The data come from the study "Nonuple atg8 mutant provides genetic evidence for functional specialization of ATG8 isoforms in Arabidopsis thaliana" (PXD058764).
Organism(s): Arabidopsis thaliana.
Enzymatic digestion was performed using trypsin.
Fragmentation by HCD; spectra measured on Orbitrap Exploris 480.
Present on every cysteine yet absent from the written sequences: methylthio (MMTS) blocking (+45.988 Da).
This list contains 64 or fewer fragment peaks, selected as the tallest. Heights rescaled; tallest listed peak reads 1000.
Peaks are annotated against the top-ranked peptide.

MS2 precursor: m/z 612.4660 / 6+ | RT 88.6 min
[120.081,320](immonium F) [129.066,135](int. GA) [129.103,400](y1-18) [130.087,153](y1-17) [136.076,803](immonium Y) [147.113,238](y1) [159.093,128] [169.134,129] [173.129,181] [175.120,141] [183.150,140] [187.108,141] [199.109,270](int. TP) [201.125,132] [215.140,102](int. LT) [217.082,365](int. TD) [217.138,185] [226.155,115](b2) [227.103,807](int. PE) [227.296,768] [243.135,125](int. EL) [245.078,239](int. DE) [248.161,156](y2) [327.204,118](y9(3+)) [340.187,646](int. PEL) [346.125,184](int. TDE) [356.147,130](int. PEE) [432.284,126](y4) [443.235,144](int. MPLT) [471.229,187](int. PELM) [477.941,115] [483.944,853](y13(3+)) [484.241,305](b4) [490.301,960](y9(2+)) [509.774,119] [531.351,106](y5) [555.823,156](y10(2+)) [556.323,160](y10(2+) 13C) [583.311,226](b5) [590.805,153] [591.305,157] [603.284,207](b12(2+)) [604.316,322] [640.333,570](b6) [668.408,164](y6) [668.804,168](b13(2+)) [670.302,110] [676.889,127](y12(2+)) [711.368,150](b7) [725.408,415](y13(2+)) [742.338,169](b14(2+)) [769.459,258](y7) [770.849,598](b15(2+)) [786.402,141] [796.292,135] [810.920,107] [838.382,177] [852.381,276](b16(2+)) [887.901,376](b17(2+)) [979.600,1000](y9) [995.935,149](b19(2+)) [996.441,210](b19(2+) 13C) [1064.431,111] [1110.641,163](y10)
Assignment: KPEEVGAGDQGHMFGYATDETPELMPLTHVLATK (90%); alternatively KPEDIGAGDQGHMFGYATDETPELMPLTHVLATK (5%)
Theoretical neutral mass: 3668.7491 Da
Backbone bonds with an ion: 22 of 33
Protein: S-adenosylmethionine synthase 4 (METK4, Q9LUT2)
Species: Arabidopsis thaliana
Neutral mass: 3668.752 Da
Order not shown by the fragments: K1-P2, G8-H12, T18-D19, E20-T21, E23-L24, P26-L27, L31-A32